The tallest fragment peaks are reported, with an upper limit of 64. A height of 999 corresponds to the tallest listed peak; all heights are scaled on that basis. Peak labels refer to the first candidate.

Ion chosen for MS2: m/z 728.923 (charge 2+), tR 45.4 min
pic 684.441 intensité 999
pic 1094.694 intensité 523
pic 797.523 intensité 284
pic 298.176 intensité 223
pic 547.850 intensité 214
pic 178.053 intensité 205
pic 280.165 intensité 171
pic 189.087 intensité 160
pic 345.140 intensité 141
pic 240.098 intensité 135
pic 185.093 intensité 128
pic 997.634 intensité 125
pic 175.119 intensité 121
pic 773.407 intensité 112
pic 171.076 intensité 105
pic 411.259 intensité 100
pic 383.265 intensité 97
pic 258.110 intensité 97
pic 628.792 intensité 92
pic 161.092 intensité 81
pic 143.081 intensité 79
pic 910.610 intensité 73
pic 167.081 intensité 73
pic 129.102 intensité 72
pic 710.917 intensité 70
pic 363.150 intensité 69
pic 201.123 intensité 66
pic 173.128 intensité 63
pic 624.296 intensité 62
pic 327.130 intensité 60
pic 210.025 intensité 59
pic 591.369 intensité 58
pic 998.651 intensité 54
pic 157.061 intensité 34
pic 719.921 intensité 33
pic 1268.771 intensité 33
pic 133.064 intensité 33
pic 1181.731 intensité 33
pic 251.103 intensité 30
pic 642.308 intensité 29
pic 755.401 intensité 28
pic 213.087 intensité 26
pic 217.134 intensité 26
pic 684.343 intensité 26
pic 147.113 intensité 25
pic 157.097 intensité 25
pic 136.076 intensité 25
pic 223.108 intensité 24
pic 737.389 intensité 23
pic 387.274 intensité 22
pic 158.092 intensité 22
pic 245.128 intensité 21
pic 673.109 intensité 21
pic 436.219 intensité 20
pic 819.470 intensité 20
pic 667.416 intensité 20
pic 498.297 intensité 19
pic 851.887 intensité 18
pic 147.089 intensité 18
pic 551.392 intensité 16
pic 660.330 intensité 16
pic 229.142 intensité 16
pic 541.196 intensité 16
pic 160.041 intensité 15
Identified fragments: 175.12 y1 +R | 387.27 y3 +LV | 684.44 y6 +PSL | 797.52 y7 +I | 910.61 y8 +L | 997.63 y9 +S | 1094.69 y10 +P | 547.85 y10^2 | 1181.73 y11 +S | 591.37 y11^2 | 1268.77 y12 +S | 189.09 b2 +ST | 363.15 b4 +SS | 660.33 b7 +PSL | 773.41 b8 +I | 158.09 y1-17 | 667.42 y6-17 | 171.08 b2-18 | 258.11 b3-18 | 345.14 b4-18 | 642.31 b7-18 | 755.40 b8-18 | 161.09 a2 | 719.92 precursor-18^2 | 157.10 int(SP-28) | 167.08 int(SP-18) | 173.13 int(SL-28) | 185.09 int(SP) | 201.12 int(SL) | 280.17 int(PSL-18) | 298.18 int(PSL) | 411.26 int(PSLI)
Assignment: STSSPSLIPSLLVR
Certainty: 99%
Formula: C64H113N17O21
Calculated monoisotopic mass: 1455.8297 Da
Explained intensity: 74%
Bonds covered: 9 of 13
Observed mass: 1455.831 Da
Stretches of unproven order: S1-T2, P9-L11, L12-V13

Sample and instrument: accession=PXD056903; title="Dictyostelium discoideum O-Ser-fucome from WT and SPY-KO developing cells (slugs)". The sample was obtained from Dictyostelium discoideum. Anti-FOS antibody bead immunoprecipitation from CHAPS lysate, elution with methylfucoside in urea, reduction, alkylation, LysC/trypsin digestion, C18 cleanup; nanoLC 75 min gradient, Q Exactive Plus, stepped HCD, top 20. The sample: strain: AX3; genotype: wild type; treatment: immunoprecipitation with anti-O-Ser-fucose antibody; extract: anti-FOS immunoprecipitate. For digestion, trypsin was used. Instrument: Q Exactive Plus; fragmentation: HCD.